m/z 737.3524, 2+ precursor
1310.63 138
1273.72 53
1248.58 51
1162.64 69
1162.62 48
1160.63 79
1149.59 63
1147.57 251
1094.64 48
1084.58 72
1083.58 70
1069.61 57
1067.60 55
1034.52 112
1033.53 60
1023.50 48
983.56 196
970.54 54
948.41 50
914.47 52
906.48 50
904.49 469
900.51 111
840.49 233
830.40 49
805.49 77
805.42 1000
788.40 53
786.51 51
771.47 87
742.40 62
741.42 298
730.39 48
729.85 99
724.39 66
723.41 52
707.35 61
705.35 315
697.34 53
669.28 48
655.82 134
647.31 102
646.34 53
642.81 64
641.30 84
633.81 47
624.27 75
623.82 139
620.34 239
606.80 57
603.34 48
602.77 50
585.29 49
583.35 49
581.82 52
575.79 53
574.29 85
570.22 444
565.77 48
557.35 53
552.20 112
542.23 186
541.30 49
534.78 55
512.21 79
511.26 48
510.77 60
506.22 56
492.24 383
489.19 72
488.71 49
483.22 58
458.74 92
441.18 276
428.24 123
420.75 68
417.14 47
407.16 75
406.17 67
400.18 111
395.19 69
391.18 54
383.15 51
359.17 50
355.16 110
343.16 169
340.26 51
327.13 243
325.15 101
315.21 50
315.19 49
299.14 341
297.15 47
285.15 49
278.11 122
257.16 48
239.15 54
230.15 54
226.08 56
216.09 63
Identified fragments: 395.19 = y3 | 492.24 = y4 | 620.34 = y5 | 805.42 = y7 | 904.49 = y8 | 1033.53 = y9 | 1147.57 = y10 | 574.29 = y10++ | 1310.63 = y11 | 655.82 = y11++ | 327.13 = b2 | 441.18 = b3 | 570.22 = b4 | 669.28 = b5 | 730.39 = y6-H2O | 741.42 = y7-CH4SO | 788.40 = y7-NH3 | 840.49 = y8-CH4SO | 1083.58 = y10-CH4SO | 565.77 = y10-NH3++ | 623.82 = y11-CH4SO++ | 647.31 = y11-NH3++ | 552.20 = b4-H2O | 483.22 = b8-NH3++ | 299.14 = a2 | 542.23 = a4 | 705.35 = prec-CH4SO++ | 257.16 = internal-QK | 278.11 = internal-YN | 285.15 = internal-VGQ | 343.16 = internal-NEV | 407.16 = internal-YNE | 506.22 = internal-YNEV
Putative peptide: YYNEVGQKPTM[Oxidation]K (99%)
Modified residues: oxidation on M11
Elemental formula: C65H100N16O21S
Theoretical neutral mass: 1472.6970 Da
From protein: Ferrochelatase, mitochondrial (Fech, P22315)
Residues: 208-219
Organism: Mus musculus
Neutral mass: 1472.690 Da
Order not fixed by the main ion series: G6-Q7, T10-K12
Likely interfering peptide: TVLIM[Oxidation]ELINNVAK, charge 2, m/z 737.42; its peaks: 771.47 = y7 | 900.51 = y8 | 1160.63 = y10 | 1273.72 = y11

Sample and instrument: Organism of origin: Mus musculus. Conditions of this sample: material: spleen macrophages; health: beta-thalassemia; genotype: Hbbth3/+ (heterozygous beta1/beta2 globin deletion). The proteins underwent trypsin digestion. Tandem mass spectra were obtained on timsTOF Pro 2.